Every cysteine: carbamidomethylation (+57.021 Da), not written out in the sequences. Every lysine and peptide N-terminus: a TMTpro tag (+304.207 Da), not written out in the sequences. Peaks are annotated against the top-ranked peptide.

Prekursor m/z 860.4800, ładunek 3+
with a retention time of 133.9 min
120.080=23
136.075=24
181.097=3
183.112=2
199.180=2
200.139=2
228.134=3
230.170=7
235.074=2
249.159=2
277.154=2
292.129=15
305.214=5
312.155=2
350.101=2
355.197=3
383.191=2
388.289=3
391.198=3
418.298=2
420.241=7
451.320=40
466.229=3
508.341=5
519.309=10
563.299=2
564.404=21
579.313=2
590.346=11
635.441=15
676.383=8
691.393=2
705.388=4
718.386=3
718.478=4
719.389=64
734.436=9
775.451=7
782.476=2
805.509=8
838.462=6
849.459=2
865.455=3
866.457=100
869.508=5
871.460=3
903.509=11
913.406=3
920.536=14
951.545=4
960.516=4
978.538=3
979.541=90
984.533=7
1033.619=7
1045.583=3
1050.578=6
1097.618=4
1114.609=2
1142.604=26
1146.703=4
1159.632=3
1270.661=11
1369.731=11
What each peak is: imm(F) 120.080, imm(Y) 136.075, internal QV-CO 200.139, internal QV 228.134, internal SM(+15.99) 235.074, internal LY-CO 249.159, internal LY 277.154, internal YQ 292.129, intact tag 305.214, internal DSM(+15.99) 350.101, internal YQV 391.198, b1 420.241, y1 451.320, b2 519.309, y2 564.404, b3 590.346, y3 635.441, a4 691.393, y4-CH4SO 718.478, b4 719.389, y4 782.476, y5-CH4SO 805.509, a5 838.462, b5 866.457, y5 869.508, y6-CH4SO 920.536, a6 951.545, b6 979.541, y6 984.533, y7-CH4SO 1033.619, y7 1097.618, a7 1114.609, b7 1142.604, y8-CH4SO 1146.703, b8 1270.661, b9 1369.731
Proposed peptide: DVAEFLYQVLIDSM(+15.99)ALK - high, 99%
Modified residues: oxidation on M14
Monoisotopic mass: 2578.4214 Da
Precursor mass error: -1.2 ppm
Bond coverage: 16 of 16
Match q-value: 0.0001
Species: Mus musculus
Neutral mass: 2578.418 Da
Order taken from the database: none

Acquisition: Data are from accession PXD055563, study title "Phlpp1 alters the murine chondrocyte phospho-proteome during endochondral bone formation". Sample origin: Mus musculus. Sample conditions: material: chondrocytes; extract: total protein (unenriched); fraction: 08. Proteolysis: trypsin. The instrument was Orbitrap Fusion Lumos.